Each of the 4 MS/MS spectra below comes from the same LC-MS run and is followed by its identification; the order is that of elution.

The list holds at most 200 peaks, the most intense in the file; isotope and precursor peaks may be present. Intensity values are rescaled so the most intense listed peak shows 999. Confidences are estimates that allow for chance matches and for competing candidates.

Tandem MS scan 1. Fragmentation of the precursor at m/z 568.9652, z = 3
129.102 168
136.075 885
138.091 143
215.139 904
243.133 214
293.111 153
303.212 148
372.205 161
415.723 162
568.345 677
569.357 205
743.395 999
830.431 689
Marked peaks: 303.21 [y2 +KR], 743.40 [y6], 372.21 [y6++], 830.43 [y7 +S], 415.72 [y7++], 243.13 [b2 +EI], 215.14 [a2], 293.11 [internal-YE], 136.08 [immonium Y]
Rank 1: EIIYENLSPEDVKR [90%]
Molecular formula: C75H121N19O26

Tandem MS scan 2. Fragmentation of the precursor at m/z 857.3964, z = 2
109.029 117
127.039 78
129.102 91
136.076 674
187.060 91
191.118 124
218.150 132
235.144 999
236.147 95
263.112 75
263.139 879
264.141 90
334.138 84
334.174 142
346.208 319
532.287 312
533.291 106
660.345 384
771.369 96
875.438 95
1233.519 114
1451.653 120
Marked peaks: 218.15 [y2 +AK], 346.21 [y4 +GA], 532.29 [y5 +W], 660.35 [y7 +GA], 875.44 [y9 +SQ], 1451.65 [y14], 263.14 [b2 +YV], 334.17 [b3 +A], 129.10 [y1-H2O], 235.14 [a2], 334.14 [internal-AFD], 136.08 [immonium Y], 236.15 [a2 M+1], 264.14 [b2 M+1], 533.29 [y5 M+1]
Rank 1: YVAFDENSQGAWGAAK [90%]
Molecular formula: C77H108N20O25

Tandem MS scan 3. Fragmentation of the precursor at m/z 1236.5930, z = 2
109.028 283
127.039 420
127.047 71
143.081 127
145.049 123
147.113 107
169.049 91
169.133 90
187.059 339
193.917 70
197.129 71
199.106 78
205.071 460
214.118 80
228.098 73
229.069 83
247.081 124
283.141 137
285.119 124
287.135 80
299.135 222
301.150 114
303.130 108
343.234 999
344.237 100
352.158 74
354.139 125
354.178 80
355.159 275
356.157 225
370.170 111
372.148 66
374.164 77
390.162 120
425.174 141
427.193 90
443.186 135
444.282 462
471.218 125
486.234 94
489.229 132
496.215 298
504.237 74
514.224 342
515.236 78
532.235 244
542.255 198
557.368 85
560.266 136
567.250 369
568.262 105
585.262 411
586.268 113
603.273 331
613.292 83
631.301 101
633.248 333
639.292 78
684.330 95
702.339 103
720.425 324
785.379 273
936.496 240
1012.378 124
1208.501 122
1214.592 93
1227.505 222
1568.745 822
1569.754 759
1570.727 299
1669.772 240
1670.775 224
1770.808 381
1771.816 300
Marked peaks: 147.11 [y1 +K], 343.23 [y3 +PV], 444.28 [y4 +T], 557.37 [y5 +L], 720.43 [y6 +Y], 936.50 [y8 +SE], 1214.59 [y10 +YD], 1568.75 [y13 +PEQ], 1669.77 [y14 +T], 143.08 [b2 +AA], 214.12 [b3 +A], 301.15 [b4 +S], 532.24 [b7 +SGS], 603.27 [b8 +A], 702.34 [b9 +V], 283.14 [b4-H2O], 370.17 [b5-H2O], 427.19 [b6-H2O], 514.22 [b7-H2O], 585.26 [b8-H2O], 684.33 [b9-H2O], 785.38 [b10-H2O], 504.24 [a7], 169.13 [internal-PV-CO], 197.13 [internal-PV], 199.11 [internal-TP], 303.13 [internal-ASSG], 355.16 [internal-PEQ], 633.25 [internal-PEQYD], 344.24 [y3 M+1], 586.27 [b8-H2O M+1], 1569.75 [y13 M+1], 1670.78 [y14 M+1]
Rank 1: AAASSGSAVTTPEQYDSEYLTPVK [99%]
Molecular formula: C107H166N26O41

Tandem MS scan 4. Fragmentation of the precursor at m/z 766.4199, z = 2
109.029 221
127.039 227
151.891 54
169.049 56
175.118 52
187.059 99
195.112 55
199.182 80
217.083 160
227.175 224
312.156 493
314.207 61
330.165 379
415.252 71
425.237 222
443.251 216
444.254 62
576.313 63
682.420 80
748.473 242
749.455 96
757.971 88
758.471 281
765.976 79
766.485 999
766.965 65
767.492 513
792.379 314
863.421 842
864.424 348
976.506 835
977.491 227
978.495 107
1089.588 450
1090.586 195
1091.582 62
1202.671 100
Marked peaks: 175.12 [y1 +R], 576.31 [y5], 792.38 [y7 +SE], 863.42 [y8 +A], 976.51 [y9 +I], 1089.59 [y10 +L], 1202.67 [y11 +L], 217.08 [b2 +ES], 330.17 [b3 +I], 443.25 [b4 +L], 444.25 [y4-H2O], 312.16 [b3-H2O], 425.24 [b4-H2O], 415.25 [a4], 199.18 [internal-IL-CO], 227.18 [internal-IL], 314.21 [internal-SIL], 864.42 [y8 M+1], 1090.59 [y10 M+1], 1091.58 [y10 M+2]
Rank 1: ESILLIASENVTSR [99%]
Molecular formula: C65H114N18O24

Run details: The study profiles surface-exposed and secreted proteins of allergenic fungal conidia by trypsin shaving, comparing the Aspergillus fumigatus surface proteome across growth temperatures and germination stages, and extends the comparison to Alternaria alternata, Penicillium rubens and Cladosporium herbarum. Live conidia washed in ammonium bicarbonate, shaved with trypsin for 5 min, filtered and dried; secreted proteins purified by C4 SPE and digested. Nano-RSLC C18 reversed-phase, Q Exactive Plus/HF, positive mode, Top10 DDA with HCD. Digest: trypsin.